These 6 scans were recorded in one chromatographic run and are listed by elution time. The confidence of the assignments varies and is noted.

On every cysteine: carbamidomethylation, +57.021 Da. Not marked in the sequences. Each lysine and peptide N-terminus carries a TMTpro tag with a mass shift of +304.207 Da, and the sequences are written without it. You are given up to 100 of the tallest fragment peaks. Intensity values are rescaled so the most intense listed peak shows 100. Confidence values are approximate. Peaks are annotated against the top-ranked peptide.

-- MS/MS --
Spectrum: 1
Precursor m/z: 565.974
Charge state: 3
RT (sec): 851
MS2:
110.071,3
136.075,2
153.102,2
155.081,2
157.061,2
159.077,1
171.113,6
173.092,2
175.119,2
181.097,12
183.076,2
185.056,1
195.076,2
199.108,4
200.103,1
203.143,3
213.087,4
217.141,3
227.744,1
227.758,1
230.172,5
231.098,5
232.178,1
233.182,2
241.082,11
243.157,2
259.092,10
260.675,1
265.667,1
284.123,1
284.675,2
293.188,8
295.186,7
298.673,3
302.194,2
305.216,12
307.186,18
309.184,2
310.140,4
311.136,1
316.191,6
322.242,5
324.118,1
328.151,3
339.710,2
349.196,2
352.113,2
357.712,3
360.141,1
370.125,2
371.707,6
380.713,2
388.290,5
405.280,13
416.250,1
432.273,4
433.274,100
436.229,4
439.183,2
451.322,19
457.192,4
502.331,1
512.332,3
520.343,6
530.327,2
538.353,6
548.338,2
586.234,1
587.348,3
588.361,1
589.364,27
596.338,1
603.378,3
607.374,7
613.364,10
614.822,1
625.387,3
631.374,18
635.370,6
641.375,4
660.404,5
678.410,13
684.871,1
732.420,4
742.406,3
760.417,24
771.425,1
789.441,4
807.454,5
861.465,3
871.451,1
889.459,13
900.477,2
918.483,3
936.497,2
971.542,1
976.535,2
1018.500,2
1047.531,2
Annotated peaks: nothing assigned
Proposed peptide: not identified

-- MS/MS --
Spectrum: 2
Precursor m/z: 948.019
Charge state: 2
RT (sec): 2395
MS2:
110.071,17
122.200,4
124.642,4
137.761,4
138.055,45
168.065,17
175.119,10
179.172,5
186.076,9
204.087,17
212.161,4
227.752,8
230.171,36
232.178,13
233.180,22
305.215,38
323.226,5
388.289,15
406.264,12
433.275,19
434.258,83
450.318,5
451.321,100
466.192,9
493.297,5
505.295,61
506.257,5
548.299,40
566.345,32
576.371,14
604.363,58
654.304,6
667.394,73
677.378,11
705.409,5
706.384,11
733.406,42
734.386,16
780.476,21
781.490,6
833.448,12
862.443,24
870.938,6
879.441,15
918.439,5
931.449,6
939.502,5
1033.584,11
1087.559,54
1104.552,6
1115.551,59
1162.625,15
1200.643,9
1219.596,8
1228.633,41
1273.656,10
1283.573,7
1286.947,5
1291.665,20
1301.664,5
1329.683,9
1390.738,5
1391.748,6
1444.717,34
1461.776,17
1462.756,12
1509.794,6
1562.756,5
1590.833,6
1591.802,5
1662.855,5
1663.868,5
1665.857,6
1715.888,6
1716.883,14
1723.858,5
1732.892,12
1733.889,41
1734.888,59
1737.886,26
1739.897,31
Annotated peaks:
451.321 → y1
566.345 → y2
667.394 → y3
780.476 → y4
1033.584 → y7
1162.625 → y8
1291.665 → y9
1390.738 → y10
1461.776 → y11
434.258 → b1
505.295 → b2
604.363 → b3
733.406 → b4
862.443 → b5
1115.551 → b8
1228.633 → b9
1329.683 → b10
1444.717 → b11
1273.656 → y9-H2O
406.264 → a1
576.371 → a3
705.409 → a4
1087.559 → a8
1200.643 → a9
939.502 → precursor-NH3²⁺
305.215 → cleaved tag
1391.748 → y10 iso1
Proposed peptide: EAVEEN(-17.03)GVITDK (confidence 70%)

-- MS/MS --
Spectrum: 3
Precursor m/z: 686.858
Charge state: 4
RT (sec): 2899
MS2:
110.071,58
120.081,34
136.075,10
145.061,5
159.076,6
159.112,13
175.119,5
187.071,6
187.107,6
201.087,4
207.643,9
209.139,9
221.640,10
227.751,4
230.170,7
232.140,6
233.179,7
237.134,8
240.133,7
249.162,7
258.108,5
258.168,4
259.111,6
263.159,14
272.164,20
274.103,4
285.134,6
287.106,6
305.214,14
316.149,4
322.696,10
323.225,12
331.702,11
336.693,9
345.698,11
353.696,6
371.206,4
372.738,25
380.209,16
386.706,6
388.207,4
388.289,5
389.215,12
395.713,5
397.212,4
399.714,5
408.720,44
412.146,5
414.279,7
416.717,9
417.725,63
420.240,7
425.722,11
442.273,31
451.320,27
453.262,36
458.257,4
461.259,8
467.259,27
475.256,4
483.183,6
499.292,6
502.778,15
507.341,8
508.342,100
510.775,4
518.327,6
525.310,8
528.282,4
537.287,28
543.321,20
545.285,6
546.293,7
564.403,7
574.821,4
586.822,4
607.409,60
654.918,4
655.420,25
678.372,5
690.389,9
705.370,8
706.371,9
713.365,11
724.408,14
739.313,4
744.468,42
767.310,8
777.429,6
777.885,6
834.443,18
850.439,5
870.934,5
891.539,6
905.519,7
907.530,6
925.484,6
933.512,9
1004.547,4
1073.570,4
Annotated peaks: nothing assigned
Proposed peptide: unassigned

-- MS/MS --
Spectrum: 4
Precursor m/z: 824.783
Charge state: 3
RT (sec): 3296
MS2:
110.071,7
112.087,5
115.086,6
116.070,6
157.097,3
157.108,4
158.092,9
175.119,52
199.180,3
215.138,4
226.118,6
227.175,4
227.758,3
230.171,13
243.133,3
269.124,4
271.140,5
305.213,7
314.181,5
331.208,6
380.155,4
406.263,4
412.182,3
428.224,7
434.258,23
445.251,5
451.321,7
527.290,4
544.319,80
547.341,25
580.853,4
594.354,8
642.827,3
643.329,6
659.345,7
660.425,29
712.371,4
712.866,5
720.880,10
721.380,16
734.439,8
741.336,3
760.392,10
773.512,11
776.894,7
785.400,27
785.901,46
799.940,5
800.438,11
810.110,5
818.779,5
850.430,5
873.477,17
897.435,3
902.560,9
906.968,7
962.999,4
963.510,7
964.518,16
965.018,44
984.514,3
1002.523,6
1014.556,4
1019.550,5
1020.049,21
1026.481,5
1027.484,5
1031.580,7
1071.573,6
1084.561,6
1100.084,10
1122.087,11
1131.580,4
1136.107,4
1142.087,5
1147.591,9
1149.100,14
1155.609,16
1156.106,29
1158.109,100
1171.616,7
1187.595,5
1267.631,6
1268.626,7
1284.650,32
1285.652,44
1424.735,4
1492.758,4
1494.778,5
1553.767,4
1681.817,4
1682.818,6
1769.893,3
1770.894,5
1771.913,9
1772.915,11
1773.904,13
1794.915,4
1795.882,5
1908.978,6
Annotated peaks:
175.119 → y1
331.208 → y3
445.251 → y4
544.319 → y5
659.345 → y6
760.392 → y7
873.477 → y8
1002.523 → y9
1131.580 → y10
1285.652 → y12
643.329 → y12²⁺
721.380 → y13²⁺
785.901 → y14²⁺
850.430 → y15²⁺
906.968 → y16²⁺
963.510 → y17²⁺
1020.049 → y18²⁺
434.258 → b1
547.341 → b2
660.425 → b3
773.512 → b4
902.560 → b5
1031.580 → b6
594.354 → b7²⁺
800.438 → b11²⁺
965.018 → b14²⁺
1014.556 → b15²⁺
1071.573 → b16²⁺
1100.084 → b17²⁺
157.108 → y1-H2O
158.092 → y1-NH3
314.181 → y3-NH3
428.224 → y4-NH3
527.290 → y5-NH3
984.514 → y9-H2O
1267.631 → y12-H2O
1268.626 → y12-NH3
1424.735 → y13-NH3
712.371 → y13-H2O²⁺
712.866 → y13-NH3²⁺
1553.767 → y14-NH3
776.894 → y14-H2O²⁺
1681.817 → y15-H2O
1682.818 → y15-NH3
1794.915 → y16-H2O
1795.882 → y16-NH3
1908.978 → y17-NH3
406.263 → a1
818.779 → precursor-H2O³⁺
157.097 → int GV
199.180 → int II-CO
215.138 → int LT
227.175 → int II
243.133 → int IE
271.140 → int VNG
112.087 → Imm-R-NH3
Proposed peptide: EIIIEERPGQ(+0.98)ELTDVNGVR (confidence 95%)
Modified residues: deamidation on Q10; Chemical formula: C100[13C]7H179N27[15N]2O37; Monoisotopic mass: 2471.3192 Da; Bond coverage: 17 of 18; Protein: Methylthioribose-1-phosphate isomerase (MRI1, Q9BV20); Taxon: Homo sapiens

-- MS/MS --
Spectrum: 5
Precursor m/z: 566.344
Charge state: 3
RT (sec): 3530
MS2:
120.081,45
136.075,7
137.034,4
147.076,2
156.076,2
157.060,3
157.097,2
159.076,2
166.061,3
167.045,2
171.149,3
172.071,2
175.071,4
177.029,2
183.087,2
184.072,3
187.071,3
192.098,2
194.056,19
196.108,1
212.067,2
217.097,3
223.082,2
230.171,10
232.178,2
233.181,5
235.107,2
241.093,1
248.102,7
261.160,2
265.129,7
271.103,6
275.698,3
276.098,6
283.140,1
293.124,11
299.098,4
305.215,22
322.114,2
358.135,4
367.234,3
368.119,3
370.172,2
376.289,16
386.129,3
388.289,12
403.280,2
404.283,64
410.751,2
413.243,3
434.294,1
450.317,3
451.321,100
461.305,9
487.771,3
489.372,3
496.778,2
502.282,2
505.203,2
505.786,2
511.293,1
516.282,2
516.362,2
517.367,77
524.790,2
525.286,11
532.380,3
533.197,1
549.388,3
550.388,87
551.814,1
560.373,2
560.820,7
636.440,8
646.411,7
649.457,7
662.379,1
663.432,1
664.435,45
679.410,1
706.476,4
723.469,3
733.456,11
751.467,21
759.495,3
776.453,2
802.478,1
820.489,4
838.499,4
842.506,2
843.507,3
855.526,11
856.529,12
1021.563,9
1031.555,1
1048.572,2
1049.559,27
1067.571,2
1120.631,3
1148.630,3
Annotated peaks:
451.321 → y1
550.388 → y2
275.698 → y2²⁺
649.457 → y3
706.476 → y4
404.283 → b1
517.367 → b2
664.435 → b3
751.467 → b4
820.489 → b5
1048.572 → b8
434.294 → y1-NH3
532.380 → y2-H2O
733.456 → b4-H2O
802.478 → b5-H2O
1031.555 → b8-NH3
376.289 → a1
489.372 → a2
636.440 → a3
723.469 → a4
156.076 → int S(-18.01)N-CO
157.060 → int SS(-18.01)
157.097 → int GV
166.061 → int S(-18.01)N-H2O
172.071 → int NG
184.072 → int S(-18.01)N
217.097 → int FS-H2O
223.082 → int S(-18.01)NG-H2O
235.107 → int FS
241.093 → int S(-18.01)NG
261.160 → int LF
271.103 → int SS(-18.01)N
120.081 → Imm-F
305.215 → cleaved tag
Proposed peptide: VLFSS(-18.01)NGGVVK (confidence 70%) or VLFS(-18.01)SNGGVVK (confidence 10%)
The peaks do not settle the modification site.

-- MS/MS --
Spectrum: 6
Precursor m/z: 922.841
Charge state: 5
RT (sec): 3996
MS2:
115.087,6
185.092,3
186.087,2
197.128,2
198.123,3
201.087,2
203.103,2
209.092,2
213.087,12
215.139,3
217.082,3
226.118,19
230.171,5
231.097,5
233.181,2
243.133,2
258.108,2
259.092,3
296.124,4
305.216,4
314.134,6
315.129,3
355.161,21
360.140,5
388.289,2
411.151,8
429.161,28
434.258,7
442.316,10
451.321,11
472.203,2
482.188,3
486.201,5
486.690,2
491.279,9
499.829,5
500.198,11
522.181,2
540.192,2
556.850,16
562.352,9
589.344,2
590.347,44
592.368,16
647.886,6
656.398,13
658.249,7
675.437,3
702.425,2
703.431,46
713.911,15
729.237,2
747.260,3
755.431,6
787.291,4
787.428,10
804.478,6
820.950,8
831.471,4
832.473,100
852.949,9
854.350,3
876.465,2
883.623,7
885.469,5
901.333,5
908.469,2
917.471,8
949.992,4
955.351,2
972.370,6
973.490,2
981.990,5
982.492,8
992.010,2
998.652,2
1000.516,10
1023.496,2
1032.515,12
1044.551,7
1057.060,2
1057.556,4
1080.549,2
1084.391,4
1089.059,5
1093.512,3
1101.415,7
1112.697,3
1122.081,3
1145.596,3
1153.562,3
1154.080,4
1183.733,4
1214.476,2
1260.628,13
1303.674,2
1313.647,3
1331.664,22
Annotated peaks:
451.321 → y1
883.623 → y2
442.316 → y2²⁺
998.652 → y3
499.829 → y3²⁺
1112.697 → y4
556.850 → y4²⁺
1183.733 → y5
592.368 → y5²⁺
656.398 → y6²⁺
713.911 → y7²⁺
787.428 → y8²⁺
852.949 → y9²⁺
917.471 → y10²⁺
981.990 → y11²⁺
1032.515 → y12²⁺
1089.059 → y13²⁺
434.258 → b1
491.279 → b2
590.347 → b3
703.431 → b4
832.473 → b5
1044.551 → b7
1145.596 → b8
1260.628 → b9
1331.664 → b10
647.886 → y6-NH3²⁺
755.431 → y8-CH4SO²⁺
820.950 → y9-CH4SO²⁺
885.469 → y10-CH4SO²⁺
908.469 → y10-H2O²⁺
949.992 → y11-CH4SO²⁺
1000.516 → y12-CH4SO²⁺
1057.060 → y13-CH4SO²⁺
1080.549 → y13-NH3²⁺
1313.647 → b10-H2O
562.352 → a3
675.437 → a4
804.478 → a5
1303.674 → a10
185.092 → int PD-CO
186.087 → int NA
197.128 → int IT-H2O
198.123 → int PQ-CO
201.087 → int AE
203.103 → int TE-CO
213.087 → int PD
215.139 → int IT
217.082 → int DT
226.118 → int PQ
231.097 → int TE
243.133 → int IE
258.108 → int QE
259.092 → int EE
296.124 → int PDT-H2O
314.134 → int PDT
315.129 → int ENA
355.161 → int PQE
360.140 → int TEE
429.161 → int PDTD
486.201 → int PQEM
500.198 → int PDTDA
658.249 → int PQEMGD
305.216 → cleaved tag
982.492 → y11²⁺ iso1
1057.556 → y13-CH4SO²⁺ iso1
Proposed peptide: EGVIEPDTDAPQEMGDENAEITEEMM(+15.99)DQANDKK isolated at M+2 (confidence 75%) or EGVIEPDTDAPQEMGDENAEITEEM(+15.99)MDQANDKK isolated at M+2 (confidence 15%) or EGVIEPDTDAPQEMGDEN(+0.98)AEITEEMM(+15.99)DQANDKK isolated at M+1 (confidence 5%)
Protein: Hsc70-interacting protein (ST13, P50502); Taxon: Homo sapiens

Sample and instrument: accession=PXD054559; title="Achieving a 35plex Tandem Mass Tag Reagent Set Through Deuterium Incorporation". Sample organism: Homo sapiens. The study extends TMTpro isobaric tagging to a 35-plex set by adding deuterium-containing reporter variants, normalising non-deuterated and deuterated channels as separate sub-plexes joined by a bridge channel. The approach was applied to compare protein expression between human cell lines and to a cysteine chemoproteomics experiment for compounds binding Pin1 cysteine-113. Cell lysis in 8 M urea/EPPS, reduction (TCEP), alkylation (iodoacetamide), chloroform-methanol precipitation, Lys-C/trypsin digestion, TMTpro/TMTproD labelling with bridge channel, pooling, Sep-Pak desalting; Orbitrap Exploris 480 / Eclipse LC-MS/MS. The sample: material: cells. Digested with trypsin. Fragmented by HCD.